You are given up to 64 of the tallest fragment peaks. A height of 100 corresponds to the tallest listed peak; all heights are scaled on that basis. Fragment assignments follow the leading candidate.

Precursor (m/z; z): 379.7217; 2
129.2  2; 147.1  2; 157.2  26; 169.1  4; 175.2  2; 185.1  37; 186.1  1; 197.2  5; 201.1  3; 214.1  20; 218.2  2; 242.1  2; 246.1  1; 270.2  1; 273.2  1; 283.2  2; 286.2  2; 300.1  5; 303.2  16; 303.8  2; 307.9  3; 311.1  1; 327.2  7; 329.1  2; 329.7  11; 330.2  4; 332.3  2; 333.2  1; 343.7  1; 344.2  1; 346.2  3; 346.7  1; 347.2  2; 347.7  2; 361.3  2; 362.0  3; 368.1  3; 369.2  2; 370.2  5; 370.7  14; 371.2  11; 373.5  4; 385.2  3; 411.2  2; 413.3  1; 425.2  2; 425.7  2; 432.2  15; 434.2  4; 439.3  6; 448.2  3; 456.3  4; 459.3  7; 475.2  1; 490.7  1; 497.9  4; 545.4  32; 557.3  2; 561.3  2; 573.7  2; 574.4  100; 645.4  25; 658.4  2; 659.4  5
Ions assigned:
y5: 574.4
b2: 185.1
a2: 157.2
y6: 645.4
parent-18^2: 370.7
y4: 459.3
b3: 300.1
y3: 346.2
y2-17: 201.1
y2: 218.2
Candidates, best first: {"LADLQAK": 0.99}
PTMs: none; Precursor mass error: -6.0 ppm; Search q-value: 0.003; Observed mass: 757.429 Da; Stretches of unproven order: A6-K7

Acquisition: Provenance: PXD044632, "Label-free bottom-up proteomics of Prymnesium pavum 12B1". The sample under study is from Prymnesium parvum. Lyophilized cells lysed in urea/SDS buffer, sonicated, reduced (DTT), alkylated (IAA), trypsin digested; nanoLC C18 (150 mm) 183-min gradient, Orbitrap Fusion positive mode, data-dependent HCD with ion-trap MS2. Conditions of this sample: strain: 12B1; material: lyophilized cell pellet; extract: tryptic peptides (urea/SDS lysate). The digestion used trypsin. Fragmentation: CID; instrument: Orbitrap Fusion. Fragment masses are of low resolution, good to about 0.5 m/z.